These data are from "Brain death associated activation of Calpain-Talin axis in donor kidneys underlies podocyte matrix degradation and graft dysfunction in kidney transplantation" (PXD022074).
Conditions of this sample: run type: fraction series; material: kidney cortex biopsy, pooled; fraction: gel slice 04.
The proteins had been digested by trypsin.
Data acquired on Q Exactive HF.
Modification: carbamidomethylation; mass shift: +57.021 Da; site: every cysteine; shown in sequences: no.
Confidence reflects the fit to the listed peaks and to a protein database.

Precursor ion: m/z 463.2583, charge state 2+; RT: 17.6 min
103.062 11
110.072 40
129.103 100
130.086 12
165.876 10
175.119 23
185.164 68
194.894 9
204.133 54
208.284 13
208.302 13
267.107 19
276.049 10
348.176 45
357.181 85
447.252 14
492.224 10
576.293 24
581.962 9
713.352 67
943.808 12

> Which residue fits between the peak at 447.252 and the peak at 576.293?
The residue mass of glutamate (E) is 129.043, which matches the gap of 129.041.

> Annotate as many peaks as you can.
| m/z | ion |
|---|---|
| 110.072 | imm(H) |
| 129.103 | y1-H2O |
| 130.086 | y1-NH3 |
| 185.164 | a2 |
| 204.133 | y2 |
| 267.107 | int. HE |
| 348.176 | y6-H2O++ |
| 357.181 | y6++ |
| 447.252 | y4 |
| 576.293 | y5 |
| 713.352 | y6 |

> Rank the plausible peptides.
* VIHEKDGK (confidence 98%)